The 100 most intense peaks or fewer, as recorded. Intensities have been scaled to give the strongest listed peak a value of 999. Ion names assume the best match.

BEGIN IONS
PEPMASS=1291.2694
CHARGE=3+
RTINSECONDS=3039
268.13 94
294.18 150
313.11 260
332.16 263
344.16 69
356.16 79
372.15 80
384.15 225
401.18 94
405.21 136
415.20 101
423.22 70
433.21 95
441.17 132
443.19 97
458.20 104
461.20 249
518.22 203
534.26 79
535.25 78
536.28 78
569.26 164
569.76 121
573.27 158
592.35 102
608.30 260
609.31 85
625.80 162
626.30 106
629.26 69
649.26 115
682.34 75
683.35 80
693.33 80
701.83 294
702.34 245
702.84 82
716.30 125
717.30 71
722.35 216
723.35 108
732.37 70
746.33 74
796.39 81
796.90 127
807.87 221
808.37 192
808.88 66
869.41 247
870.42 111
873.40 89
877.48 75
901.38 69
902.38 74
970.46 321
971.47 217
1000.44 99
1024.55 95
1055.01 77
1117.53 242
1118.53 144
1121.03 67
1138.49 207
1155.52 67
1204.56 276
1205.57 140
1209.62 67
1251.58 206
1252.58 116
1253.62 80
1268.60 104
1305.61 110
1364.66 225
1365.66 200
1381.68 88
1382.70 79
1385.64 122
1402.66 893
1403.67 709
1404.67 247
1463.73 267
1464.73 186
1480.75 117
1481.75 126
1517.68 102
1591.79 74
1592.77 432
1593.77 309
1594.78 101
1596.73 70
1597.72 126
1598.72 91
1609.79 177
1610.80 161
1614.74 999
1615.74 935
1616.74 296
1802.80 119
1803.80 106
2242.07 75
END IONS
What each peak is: 294.18 (y2), 423.22 (y3), 608.30 (y5), 722.35 (y6), 869.41 (y7), 970.46 (y8), 1117.53 (y9), 1204.56 (y10), 1305.61 (y11), 1402.66 (y12), 701.83 (y12++), 1517.68 (y13), 1614.74 (y14), 807.87 (y14++), 873.40 (y15++), 1802.80 (y16), 401.18 (b5), 458.20 (b6), 1155.52 (b12), 1268.60 (b13), 1381.68 (b14), 1480.75 (b15), 1609.79 (b16), 405.21 (y3-H2O), 534.26 (y4-NH3), 1385.64 (y12-NH3), 693.33 (y12-NH3++), 1596.73 (y14-H2O), 1597.72 (y14-NH3), 313.11 (b4-NH3), 384.15 (b5-NH3), 441.17 (b6-NH3), 716.30 (b8-NH3), 901.38 (b10-H2O), 1000.44 (b11-H2O), 1138.49 (b12-NH3), 569.26 (b12-H2O++), 1251.58 (b13-NH3), 625.80 (b13-H2O++), 1364.66 (b14-NH3), 682.34 (b14-H2O++), 1463.73 (b15-NH3), 732.37 (b15-NH3++), 1591.79 (b16-H2O), 1592.77 (b16-NH3), 1055.01 (b21-H2O++), 1121.03 (b22-NH3++), 332.16 (internal PYA), 433.21 (internal FGEV), 461.20 (internal EPYA), 518.22 (internal PYAEG), 649.26 (internal PYAEGM), 569.76 (b12-H2O++ isotope), 609.31 (y5 isotope), 626.30 (b13-H2O++ isotope), 702.34 (y12++ isotope), 702.84 (y12++ 2nd isotope), 717.30 (b8-NH3 isotope), 723.35 (y6 isotope), 808.37 (y14++ isotope), 808.88 (y14++ 2nd isotope), 870.42 (y7 isotope), 902.38 (b10-H2O isotope), 971.47 (y8 isotope), 1118.53 (y9 isotope), 1205.57 (y10 isotope), 1252.58 (b13-NH3 isotope), 1365.66 (b14-NH3 isotope), 1382.70 (b14 isotope), 1403.67 (y12 isotope), 1404.67 (y12 2nd isotope), 1464.73 (b15-NH3 isotope), 1481.75 (b15 isotope), 1593.77 (b16-NH3 isotope), 1594.78 (b16-NH3 2nd isotope), 1598.72 (y14-NH3 isotope), 1610.80 (b16 isotope), 1615.74 (y14 isotope), 1616.74 (y14 2nd isotope), 1803.80 (y16 isotope)
Assignment: QSGGAGQFGEVHLIVEPYAEGMPDPTSFTFNGQEFK (confidence 99%)
Mods: none | Formula: C174H251N43O56S | Error: +0.7 ppm | Share of listed intensity explained: 90% | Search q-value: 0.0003 | Neutral mass: 3870.786 Da

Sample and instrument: The enzyme used for digestion was trypsin. Spectra from Q Exactive, fragmentation method HCD.